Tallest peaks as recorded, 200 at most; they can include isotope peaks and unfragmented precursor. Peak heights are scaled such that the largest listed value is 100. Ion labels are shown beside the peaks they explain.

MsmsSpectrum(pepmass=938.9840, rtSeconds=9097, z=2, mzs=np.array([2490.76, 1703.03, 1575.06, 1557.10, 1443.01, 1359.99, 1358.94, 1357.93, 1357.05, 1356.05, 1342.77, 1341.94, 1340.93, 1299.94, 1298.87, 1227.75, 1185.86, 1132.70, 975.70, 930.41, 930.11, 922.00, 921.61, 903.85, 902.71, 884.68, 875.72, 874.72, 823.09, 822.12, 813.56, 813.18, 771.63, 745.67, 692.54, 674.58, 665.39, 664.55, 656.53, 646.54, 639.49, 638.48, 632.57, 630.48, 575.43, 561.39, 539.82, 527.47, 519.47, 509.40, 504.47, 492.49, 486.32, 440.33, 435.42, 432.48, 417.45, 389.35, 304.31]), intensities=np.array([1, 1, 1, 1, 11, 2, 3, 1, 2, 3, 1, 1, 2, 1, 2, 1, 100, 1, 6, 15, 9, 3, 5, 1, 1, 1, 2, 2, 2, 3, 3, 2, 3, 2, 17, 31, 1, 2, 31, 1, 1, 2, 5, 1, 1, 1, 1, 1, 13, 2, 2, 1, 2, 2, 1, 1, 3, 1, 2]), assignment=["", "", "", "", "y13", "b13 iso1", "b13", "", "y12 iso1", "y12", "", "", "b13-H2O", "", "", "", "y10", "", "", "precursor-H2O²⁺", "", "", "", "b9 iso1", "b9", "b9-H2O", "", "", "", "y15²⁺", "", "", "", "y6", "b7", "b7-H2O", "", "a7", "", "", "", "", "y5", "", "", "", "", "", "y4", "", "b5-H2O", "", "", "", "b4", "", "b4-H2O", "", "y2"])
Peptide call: FSTVSGIPITELLSQER
Confidence: 99%
Modifications: none
Elemental formula: C83H137N21O28
Calculated mass: 1875.9942 Da
Mass error: -21.7 ppm
Matched intensity: 69%
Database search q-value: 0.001
Source protein: Malate dehydrogenase (mdh, A0A975B9P4)
Location: 185-201
Taxon: Desulfonema limicola
Order taken from the database: F1-S2, T3-V4, G6-I7, P8-I9, T10-E11, S14-Q15, E16-R17

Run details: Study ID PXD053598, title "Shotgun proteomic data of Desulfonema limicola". Sample: Desulfonema limicola str. Jadebusen. Cleaved with trypsin. Analysis was carried out on Bruker Daltonics amaZon series. Expect fragment mass errors of up to 0.5 m/z.